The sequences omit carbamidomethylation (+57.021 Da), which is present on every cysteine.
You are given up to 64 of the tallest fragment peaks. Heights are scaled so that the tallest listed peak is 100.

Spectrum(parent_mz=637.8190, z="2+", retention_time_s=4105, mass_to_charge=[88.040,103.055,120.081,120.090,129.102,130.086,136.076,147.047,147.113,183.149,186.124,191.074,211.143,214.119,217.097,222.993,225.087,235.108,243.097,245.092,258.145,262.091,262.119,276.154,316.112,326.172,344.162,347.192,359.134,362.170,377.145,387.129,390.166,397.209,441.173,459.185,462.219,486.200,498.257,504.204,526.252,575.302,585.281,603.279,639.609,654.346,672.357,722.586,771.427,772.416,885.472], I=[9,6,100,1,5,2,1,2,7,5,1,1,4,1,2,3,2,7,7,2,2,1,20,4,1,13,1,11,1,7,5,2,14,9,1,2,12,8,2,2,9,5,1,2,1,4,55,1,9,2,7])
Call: [Formyl]-VDFNVPLDAEK (fairly high, 90%)
Mods: formylation on the N-terminus
Formula: C57H87N13O20
Monoisotopic mass: 1273.6190 Da
Mass error: +3.5 ppm
Bonds covered: 9 of 10
Protein: Phosphoglycerate kinase (SMACR_03048, A0A8S8ZW14)
Position in protein: 23-33
Species: Sordaria macrospora
Neutral mass: 1273.623 Da
Peak annotations: 120.081 immonium F, 672.357 y6, 262.119 internal-FN, 390.166 b3, 326.172 internal-PLD, 462.219 y4, 347.192 y3, 397.209 internal-PLDA, 88.040 immonium D, 526.252 internal-PLDAE, 771.427 y7, 486.200 b4-H2O, 147.113 y1, 362.170 a3, 243.097 b2, 885.472 y8, 575.302 y5, 129.102 y1-H2O, 377.145 internal-DFN, 183.149 internal-PL-CO, 276.154 y2, 211.143 internal-PL, 654.346 y6-H2O, 504.204 b4, 258.145 y2-H2O, 603.279 b5, 225.087 b2-H2O, 130.086 y1-NH3, 186.124 internal-NV-CO, 214.119 internal-NV, 316.112 internal-DAE

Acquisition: Sample: Sordaria macrospora. The sample: genotype: wild type; medium: SWG medium. Peptides were produced with trypsin as the protease. The instrument in this experiment was Q Exactive HF; ions were fragmented by HCD.